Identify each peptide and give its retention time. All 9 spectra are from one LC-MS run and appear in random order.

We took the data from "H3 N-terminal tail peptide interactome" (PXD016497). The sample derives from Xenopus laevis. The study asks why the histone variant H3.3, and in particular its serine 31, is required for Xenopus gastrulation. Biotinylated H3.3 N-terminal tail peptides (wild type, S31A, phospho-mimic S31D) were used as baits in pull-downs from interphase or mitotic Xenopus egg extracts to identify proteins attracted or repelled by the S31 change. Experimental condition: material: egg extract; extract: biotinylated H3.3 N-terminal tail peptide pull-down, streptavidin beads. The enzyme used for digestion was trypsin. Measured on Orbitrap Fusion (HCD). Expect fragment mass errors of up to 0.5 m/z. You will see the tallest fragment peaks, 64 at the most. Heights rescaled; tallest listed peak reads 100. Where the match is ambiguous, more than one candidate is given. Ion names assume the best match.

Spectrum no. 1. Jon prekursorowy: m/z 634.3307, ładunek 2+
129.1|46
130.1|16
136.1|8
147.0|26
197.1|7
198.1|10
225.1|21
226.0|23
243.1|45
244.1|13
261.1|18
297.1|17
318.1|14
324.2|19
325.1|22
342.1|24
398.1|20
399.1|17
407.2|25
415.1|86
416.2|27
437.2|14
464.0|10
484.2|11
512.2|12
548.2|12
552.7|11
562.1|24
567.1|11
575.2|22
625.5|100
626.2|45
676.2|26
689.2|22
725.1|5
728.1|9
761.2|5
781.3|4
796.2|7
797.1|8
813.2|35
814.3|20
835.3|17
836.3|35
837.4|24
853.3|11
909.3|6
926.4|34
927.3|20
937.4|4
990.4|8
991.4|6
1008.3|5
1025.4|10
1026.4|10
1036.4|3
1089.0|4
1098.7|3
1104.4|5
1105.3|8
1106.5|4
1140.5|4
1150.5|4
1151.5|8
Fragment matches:
mz,ion
625.5,parent-H2O++
415.1,y4
129.1,y1-H2O
243.1,b2 or y2-H2O
626.2,parent-NH3++
813.2,y7
836.3,b7-NH3
926.4,y8
416.2,y4 isotope
147.0,y1
676.2,y6
407.2,y7++
342.1,b3
562.1,y5
837.4,b7-NH3 isotope
226.0,b2-NH3
689.2,b6-NH3
325.1,b3-NH3
575.2,b5-NH3
225.1,b2-H2O
398.1,y4-NH3
814.3,y7 isotope
927.3,y8 isotope
324.2,b3-H2O
261.1,y2
835.3,b7-H2O
318.1,y3
437.2,b4-H2O
853.3,b7
1025.4,y9
990.4,b9-NH3
796.2,y7-NH3
991.4,b9-NH3 isotope
909.3,y8-NH3
1104.4,b10-NH3
Candidates:
1. QNVLHNFPGNK | 0.99
Recorded at 18.8 min

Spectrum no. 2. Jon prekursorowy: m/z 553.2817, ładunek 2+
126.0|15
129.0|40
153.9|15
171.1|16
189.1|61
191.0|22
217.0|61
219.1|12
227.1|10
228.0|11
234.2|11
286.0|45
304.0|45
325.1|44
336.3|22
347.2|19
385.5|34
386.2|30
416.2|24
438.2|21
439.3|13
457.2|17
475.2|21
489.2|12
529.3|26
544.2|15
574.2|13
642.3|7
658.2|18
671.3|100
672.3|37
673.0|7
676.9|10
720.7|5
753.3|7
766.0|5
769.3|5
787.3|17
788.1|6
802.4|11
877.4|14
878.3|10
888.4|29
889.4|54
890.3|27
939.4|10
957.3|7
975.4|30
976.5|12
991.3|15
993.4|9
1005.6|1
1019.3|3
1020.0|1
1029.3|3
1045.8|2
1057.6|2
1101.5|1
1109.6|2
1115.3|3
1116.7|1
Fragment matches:
mz,ion
671.3,y6
217.0,b2
189.1,a2
889.4,y8
286.0,b3-H2O
304.0,b3
129.0,y1-H2O
672.3,y6 isotope
890.3,y8 isotope
336.3,y6++
475.2,y4
347.2,y3
457.2,y4-H2O
544.2,parent-H2O++
574.2,y5
802.4,y7
234.2,y2
Candidates:
1. SESMPVQLSK | 0.99
Recorded at 32.0 min

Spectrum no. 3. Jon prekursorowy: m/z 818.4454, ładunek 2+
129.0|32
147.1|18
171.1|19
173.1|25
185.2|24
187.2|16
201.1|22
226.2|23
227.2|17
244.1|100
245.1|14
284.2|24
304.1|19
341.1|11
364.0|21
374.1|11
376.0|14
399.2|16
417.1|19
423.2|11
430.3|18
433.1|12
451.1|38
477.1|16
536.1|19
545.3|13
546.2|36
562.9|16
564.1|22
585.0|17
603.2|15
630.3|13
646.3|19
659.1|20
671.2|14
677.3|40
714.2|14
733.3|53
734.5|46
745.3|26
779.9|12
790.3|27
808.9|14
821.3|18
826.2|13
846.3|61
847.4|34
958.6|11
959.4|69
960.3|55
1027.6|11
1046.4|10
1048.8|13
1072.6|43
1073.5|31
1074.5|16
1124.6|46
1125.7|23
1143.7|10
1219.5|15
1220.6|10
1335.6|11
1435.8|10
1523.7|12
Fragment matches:
mz,ion
244.1,y2
959.4,y9
846.3,y8
733.3,y7
1072.6,y10
677.3,b6
546.2,b5-H2O
847.4,y8 isotope
129.0,y1-H2O
1073.5,y10 isotope
790.3,b7
173.1,a2
284.2,b3-H2O
226.2,y2-H2O
201.1,b2
564.1,b5
417.1,b4
646.3,y6
536.1,a5
430.3,y4
147.1,y1
399.2,b4-H2O
1219.5,y11
545.3,y5
1220.6,y11 isotope
1435.8,y13
Candidates:
1. ISTDFLLLSTDSVPK | 0.99
Recorded at 97.3 min

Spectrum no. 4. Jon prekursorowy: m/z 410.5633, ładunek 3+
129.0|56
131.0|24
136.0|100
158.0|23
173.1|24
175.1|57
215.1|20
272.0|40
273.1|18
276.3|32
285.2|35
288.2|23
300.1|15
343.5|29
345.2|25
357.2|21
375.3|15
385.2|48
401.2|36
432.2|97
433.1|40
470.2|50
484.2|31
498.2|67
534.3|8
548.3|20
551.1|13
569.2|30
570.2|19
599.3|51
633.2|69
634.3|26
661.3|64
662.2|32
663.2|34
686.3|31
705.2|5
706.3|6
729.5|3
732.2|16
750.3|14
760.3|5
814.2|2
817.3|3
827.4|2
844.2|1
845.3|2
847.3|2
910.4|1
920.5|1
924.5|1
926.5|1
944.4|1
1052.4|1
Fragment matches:
mz,ion
136.0,imm(Y)
432.2,y4
498.2,b4
661.3,b5
175.1,y1
129.0,a1
385.2,b3
272.0,b2
285.2,y5++
662.2,b5 isotope
569.2,y5
345.2,y3
173.1,y3++
158.0,y1-NH3
357.2,a3
215.1,y2-NH3
732.2,y6
845.3,y7
827.4,y7-H2O
Candidates:
1. RDLLYHSLGR | 0.99
Recorded at 19.9 min

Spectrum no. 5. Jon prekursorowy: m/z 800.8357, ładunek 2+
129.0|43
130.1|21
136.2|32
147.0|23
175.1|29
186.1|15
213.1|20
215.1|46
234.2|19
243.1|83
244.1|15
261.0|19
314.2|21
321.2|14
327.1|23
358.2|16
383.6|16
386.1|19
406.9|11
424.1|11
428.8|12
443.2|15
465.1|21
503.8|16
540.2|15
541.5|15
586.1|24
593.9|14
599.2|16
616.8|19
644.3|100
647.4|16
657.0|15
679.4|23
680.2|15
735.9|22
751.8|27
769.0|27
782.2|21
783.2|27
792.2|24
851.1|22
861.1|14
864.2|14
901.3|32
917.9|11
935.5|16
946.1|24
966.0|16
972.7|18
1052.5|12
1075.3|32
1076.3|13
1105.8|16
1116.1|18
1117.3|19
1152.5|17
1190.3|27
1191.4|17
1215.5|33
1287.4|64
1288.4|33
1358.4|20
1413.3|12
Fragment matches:
mz,ion
644.3,y10++
243.1,b2
1287.4,y10
215.1,a2
129.0,y1-H2O
1288.4,y10 isotope
136.2,imm(Y)
1075.3,y8
1190.3,y9
147.0,y1
314.2,b3
1358.4,y11
261.0,y2
1191.4,y9 isotope
1076.3,y8 isotope
424.1,y3
Candidates:
1. LEAPDEEDYDYNK | 0.99
Recorded at 38.3 min

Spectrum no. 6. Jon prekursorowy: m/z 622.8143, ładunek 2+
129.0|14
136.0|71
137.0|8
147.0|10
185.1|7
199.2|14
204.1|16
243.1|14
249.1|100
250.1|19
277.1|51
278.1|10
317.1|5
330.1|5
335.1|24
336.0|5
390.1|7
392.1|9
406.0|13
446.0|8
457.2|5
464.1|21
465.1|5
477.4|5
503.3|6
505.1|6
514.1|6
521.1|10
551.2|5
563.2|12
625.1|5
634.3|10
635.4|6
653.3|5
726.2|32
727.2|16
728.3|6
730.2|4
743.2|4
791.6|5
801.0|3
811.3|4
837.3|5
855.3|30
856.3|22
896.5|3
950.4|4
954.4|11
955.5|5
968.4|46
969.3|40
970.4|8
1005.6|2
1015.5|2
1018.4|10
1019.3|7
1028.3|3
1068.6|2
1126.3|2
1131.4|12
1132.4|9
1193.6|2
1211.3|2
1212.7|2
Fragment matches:
mz,ion
249.1,a2
136.0,imm(Y)
277.1,b2
968.4,y8
726.2,y6
855.3,y7
335.1,y3
464.1,y4
204.1,y2
727.2,y6 isotope
129.0,y1-H2O
1131.4,y9
563.2,y5
147.0,y1
1132.4,y9 isotope
446.0,y4-H2O
390.1,b3
837.3,y7-H2O
465.1,y4 isotope
317.1,y3-H2O
950.4,y8-H2O
Candidates:
1. LYLEYVEMGK | 0.99
Recorded at 68.8 min

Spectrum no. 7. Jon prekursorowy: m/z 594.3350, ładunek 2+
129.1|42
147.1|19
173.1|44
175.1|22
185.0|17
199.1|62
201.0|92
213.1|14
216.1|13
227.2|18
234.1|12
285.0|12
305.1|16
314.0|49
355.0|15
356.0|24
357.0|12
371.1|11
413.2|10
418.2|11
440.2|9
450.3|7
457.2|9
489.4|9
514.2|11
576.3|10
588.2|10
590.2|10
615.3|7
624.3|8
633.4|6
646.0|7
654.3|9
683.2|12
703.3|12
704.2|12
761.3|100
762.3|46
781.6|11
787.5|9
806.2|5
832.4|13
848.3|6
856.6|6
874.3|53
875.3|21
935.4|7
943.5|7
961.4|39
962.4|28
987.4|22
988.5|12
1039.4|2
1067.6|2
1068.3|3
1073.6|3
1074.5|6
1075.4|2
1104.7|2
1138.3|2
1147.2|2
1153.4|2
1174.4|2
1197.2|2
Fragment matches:
mz,ion
761.3,y8
201.0,b2
874.3,y9
314.0,b3
762.3,y8 isotope
173.1,a2
129.1,y1-H2O
987.4,y10
875.3,y9 isotope
147.1,y1
305.1,y3
234.1,y2
704.2,y7
988.5,y10 isotope
418.2,y4
590.2,y6
489.4,y5
Candidates:
1. AELLGNTALASK | 0.99
Recorded at 41.8 min

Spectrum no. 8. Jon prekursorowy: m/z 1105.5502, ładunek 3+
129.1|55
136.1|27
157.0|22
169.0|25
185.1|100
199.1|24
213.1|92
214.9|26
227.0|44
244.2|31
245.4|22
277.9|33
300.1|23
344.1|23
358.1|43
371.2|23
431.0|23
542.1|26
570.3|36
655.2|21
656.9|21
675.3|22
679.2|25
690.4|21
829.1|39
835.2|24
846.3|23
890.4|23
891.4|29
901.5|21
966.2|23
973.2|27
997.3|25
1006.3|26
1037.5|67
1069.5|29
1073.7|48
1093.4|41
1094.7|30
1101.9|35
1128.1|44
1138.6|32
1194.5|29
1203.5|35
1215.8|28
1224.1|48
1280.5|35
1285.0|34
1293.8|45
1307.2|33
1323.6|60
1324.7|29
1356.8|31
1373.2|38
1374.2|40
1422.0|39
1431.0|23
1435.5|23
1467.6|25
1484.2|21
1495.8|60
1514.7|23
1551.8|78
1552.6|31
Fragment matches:
mz,ion
185.1,a2
213.1,b2
1551.8,y26++
1037.5,y17++
1323.6,y22++
129.1,y1-H2O
1093.4,y9
1373.2,y23++
570.3,b5
1203.5,b21-H2O++
1280.5,y21++
277.9,y2
1194.5,y10
891.4,y7
136.1,imm(Y)
973.2,y16++
542.1,a5
1006.3,y8
679.2,y11++
997.3,y25+++
846.3,b15-H2O++
1431.0,y24++
Candidates:
1. VILEDVSMLQIKPDQFTYTSDHFDTIMK | 0.99
Recorded at 104.2 min

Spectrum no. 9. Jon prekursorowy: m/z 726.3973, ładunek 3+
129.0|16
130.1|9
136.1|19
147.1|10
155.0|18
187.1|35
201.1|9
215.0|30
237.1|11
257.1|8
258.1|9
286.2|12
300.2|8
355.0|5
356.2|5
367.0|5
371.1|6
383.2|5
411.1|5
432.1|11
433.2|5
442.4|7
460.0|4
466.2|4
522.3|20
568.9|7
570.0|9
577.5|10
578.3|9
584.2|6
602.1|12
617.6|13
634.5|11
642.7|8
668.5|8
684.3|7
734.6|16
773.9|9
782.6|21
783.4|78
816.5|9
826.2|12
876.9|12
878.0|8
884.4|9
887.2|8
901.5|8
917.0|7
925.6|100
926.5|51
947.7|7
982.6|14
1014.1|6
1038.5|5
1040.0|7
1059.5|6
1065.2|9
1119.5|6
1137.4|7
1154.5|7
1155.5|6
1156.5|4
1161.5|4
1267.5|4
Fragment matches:
mz,ion
925.6,y17++
783.4,y14++
187.1,a2
215.0,b2
522.3,y14+++
734.6,y13++
617.6,y17+++
286.2,y2-H2O
876.9,y16++
634.5,y11++
432.1,y3
773.9,y14-H2O++
300.2,a3
1154.5,y10
568.9,y10-H2O++
1038.5,y19++
1267.5,y11
Candidates:
1. TIIPGMPTVIPPGLSRDQER | 0.99
Recorded at 83.6 min